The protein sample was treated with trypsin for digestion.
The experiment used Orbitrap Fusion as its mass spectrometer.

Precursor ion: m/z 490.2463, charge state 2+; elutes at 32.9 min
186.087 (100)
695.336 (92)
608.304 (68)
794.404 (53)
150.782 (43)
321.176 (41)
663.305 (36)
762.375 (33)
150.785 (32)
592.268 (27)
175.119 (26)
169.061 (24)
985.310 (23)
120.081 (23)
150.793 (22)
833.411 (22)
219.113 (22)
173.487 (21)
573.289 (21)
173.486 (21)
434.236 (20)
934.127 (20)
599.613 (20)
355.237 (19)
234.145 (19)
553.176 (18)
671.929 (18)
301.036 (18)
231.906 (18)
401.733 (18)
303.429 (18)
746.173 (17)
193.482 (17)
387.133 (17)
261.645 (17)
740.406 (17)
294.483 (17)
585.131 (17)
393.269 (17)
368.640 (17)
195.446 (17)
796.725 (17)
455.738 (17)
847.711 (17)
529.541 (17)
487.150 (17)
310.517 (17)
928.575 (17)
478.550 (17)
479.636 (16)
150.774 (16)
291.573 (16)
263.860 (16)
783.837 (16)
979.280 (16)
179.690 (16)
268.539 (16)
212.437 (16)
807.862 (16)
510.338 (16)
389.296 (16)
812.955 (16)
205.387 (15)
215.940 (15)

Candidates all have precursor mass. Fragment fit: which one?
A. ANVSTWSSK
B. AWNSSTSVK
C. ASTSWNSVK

A
b and y ions with a match: 6 for A, 0 for B and 0 for C.

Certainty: 0.99
Interpreted peaks:
169.06  b(2)-NH3
186.09  b(2)
234.15  y(2)
321.18  y(3)
608.30  y(5)
695.34  y(6)
794.40  y(7)